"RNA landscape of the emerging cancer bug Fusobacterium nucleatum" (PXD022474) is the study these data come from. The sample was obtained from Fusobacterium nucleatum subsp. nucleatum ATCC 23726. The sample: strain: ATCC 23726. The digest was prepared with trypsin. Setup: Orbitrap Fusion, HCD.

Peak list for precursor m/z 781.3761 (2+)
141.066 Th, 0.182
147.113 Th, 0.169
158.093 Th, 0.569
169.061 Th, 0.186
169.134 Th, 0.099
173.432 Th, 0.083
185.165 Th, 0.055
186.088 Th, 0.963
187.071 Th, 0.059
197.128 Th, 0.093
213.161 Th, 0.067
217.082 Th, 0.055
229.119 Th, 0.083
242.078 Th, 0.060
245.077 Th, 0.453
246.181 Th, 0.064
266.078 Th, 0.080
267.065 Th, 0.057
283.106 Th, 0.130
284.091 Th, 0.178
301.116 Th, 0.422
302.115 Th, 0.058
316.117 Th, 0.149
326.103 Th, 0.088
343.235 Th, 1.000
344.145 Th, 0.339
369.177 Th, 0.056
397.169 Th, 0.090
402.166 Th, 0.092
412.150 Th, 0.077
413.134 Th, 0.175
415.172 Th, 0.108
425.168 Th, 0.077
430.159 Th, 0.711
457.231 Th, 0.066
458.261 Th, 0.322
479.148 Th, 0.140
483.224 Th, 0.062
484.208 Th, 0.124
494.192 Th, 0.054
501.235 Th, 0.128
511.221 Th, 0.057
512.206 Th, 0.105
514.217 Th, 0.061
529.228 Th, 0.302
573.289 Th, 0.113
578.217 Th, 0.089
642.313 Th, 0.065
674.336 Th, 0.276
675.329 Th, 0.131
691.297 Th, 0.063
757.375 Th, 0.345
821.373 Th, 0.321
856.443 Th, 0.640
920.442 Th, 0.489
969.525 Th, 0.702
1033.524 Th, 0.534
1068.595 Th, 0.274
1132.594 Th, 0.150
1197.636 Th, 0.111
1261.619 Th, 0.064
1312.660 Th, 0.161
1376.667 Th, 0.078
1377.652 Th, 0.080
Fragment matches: 147.11 y1; 246.18 y2; 343.24 y3; 458.26 y4; 573.29 y5; 674.34 y6; 821.37 y7; 920.44 y8; 1033.52 y9; 1132.59 y10; 1376.67 y12; 186.09 b2; 301.12 b3; 430.16 b4; 529.23 b5; 642.31 b6; 757.38 y7-CH4SO; 856.44 y8-CH4SO; 969.53 y9-CH4SO; 1068.60 y10-CH4SO; 1197.64 y11-CH4SO; 1312.66 y12-CH4SO; 169.06 b2-NH3; 283.11 b3-H2O; 284.09 b3-NH3; 412.15 b4-H2O; 413.13 b4-NH3; 511.22 b5-H2O; 512.21 b5-NH3; 158.09 a2; 501.24 a5; 169.13 int. PV-CO; 185.17 int. VI-CO; 187.07 int. AD; 197.13 int. PV; 213.16 int. VI; 217.08 int. TD; 229.12 int. EV; 245.08 int. DE; 316.12 int. ADE; 344.15 int. DEV; 457.23 int. DEVI; 479.15 int. M[+15.9949]TDD
Best match: NADEVIVM[+15.9949]TDDPVK - very high, 99%
Modified residues: oxidation on M8; Calculated monoisotopic mass: 1560.7341 Da; Matched intensity: 87%; Cleavages seen: 12 of 13; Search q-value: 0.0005; From protein: Phosphate acyltransferase (plsX, Q8RGX8); Taxon: Fusobacterium nucleatum